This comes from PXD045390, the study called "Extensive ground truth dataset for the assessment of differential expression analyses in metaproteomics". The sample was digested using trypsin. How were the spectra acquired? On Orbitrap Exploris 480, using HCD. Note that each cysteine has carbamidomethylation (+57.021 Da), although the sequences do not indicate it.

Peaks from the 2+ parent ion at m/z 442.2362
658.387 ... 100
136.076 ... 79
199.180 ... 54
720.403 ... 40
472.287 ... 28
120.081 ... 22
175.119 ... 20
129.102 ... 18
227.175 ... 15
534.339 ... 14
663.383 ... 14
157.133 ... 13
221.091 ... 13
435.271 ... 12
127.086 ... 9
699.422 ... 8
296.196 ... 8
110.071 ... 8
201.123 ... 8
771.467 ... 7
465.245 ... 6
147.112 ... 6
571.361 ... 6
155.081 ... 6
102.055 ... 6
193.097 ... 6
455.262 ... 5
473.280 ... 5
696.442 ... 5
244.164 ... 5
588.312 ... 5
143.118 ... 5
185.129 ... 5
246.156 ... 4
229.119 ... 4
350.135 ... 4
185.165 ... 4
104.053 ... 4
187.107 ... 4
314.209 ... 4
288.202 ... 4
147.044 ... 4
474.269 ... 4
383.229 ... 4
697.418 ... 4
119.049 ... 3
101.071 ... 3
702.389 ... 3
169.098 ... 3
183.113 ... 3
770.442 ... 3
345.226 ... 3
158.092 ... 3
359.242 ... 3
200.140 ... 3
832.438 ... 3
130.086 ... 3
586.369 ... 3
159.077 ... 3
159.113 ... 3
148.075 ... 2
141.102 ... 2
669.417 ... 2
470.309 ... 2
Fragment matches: imm. E = 102.055; imm. F = 120.081; imm. Y = 136.076; y1-NH3 = 158.092; y1 = 175.119; a2 = 193.097; b2 = 221.091; y2 = 288.202; b3 = 350.135; y3 = 435.271; y4 = 534.339; y5 = 663.383; y6-H2O = 702.389; y6 = 720.403
Suggested sequence: YGEVFLR
ID confidence: almost certain
Molecular formula: C42H62N10O11
Calculated monoisotopic mass: 882.4600 Da
Mass error: -2.4 ppm
Matched intensity: 36%
Bond coverage: 6 of 6